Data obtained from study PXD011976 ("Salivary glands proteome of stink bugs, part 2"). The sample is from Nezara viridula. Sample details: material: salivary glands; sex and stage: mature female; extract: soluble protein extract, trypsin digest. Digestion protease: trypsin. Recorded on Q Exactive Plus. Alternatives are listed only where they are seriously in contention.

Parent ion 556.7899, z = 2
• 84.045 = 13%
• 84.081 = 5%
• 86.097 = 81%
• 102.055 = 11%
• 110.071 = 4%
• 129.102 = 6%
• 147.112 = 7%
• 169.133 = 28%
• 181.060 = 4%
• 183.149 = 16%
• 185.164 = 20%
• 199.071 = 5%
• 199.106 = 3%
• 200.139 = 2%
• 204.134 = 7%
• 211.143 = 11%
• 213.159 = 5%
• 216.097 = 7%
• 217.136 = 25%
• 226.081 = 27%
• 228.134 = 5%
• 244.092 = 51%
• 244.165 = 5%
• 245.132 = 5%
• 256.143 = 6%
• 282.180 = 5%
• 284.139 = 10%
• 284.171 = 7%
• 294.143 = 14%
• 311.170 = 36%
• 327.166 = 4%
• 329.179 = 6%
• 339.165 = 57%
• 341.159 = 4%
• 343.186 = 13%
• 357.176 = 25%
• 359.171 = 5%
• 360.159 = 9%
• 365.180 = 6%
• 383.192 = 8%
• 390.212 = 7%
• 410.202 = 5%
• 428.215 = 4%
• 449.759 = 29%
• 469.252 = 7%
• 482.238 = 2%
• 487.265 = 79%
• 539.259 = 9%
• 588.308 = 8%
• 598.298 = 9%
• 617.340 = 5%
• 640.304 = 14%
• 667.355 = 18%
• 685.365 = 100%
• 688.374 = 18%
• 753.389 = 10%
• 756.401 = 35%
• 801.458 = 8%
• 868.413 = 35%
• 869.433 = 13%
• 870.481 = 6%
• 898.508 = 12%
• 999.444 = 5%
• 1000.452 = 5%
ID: ENLAPTPWGK
Estimated probability: 99%
Modifications: none
Error: -0.9 ppm
Backbone bonds with an ion: 8 of 9
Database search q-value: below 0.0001
Protein: Sialin (NEZAVI_LOCUS2691, A0A9P0H1S0)
Precursor neutral mass: 1111.565 Da
Assigned peaks:
• 84.045 = 13% immonium E-H2O
• 84.081 = 5% immonium K-NH3
• 86.097 = 81% immonium L/I
• 102.055 = 11% a1
• 110.071 = 4% n/a
• 129.102 = 6% y1-H2O
• 147.112 = 7% y1
• 169.133 = 28% n/a
• 181.060 = 4% n/a
• 183.149 = 16% n/a
• 185.164 = 20% n/a
• 199.071 = 5% n/a
• 199.106 = 3% PT internal
• 200.139 = 2% NL-CO internal
• 204.134 = 7% y2
• 211.143 = 11% n/a
• 213.159 = 5% n/a
• 216.097 = 7% a2
• 217.136 = 25% n/a
• 226.081 = 27% b2-H2O
• 228.134 = 5% NL internal
• 244.092 = 51% b2
• 244.165 = 5% n/a
• 245.132 = 5% n/a
• 256.143 = 6% PW-CO internal
• 282.180 = 5% LAP internal
• 284.139 = 10% PW internal
• 284.171 = 7% n/a
• 294.143 = 14% n/a
• 311.170 = 36% n/a
• 327.166 = 4% n/a
• 329.179 = 6% a3
• 339.165 = 57% b3-H2O
• 341.159 = 4% PWG internal
• 343.186 = 13% y6++
• 357.176 = 25% b3
• 359.171 = 5% n/a
• 360.159 = 9% n/a
• 365.180 = 6% n/a
• 383.192 = 8% n/a
• 390.212 = 7% y3
• 410.202 = 5% b4-H2O
• 428.215 = 4% b4
• 449.759 = 29% n/a
• 469.252 = 7% y4-H2O
• 482.238 = 2% PTPW internal
• 487.265 = 79% y4
• 539.259 = 9% PTPWG internal
• 588.308 = 8% y5
• 598.298 = 9% n/a
• 617.340 = 5% n/a
• 640.304 = 14% n/a
• 667.355 = 18% y6-H2O
• 685.365 = 100% y6
• 688.374 = 18% n/a
• 753.389 = 10% n/a
• 756.401 = 35% y7
• 801.458 = 8% n/a
• 868.413 = 35% n/a
• 869.433 = 13% n/a
• 870.481 = 6% n/a
• 898.508 = 12% n/a
• 999.444 = 5% n/a
• 1000.452 = 5% n/a
Likely also present: LVPLAYGIHK, 2+, precursor 555.84. Ions: b2 213.16, y2 284.17, y5 617.34, y6 688.37, y7 801.46, y8 898.51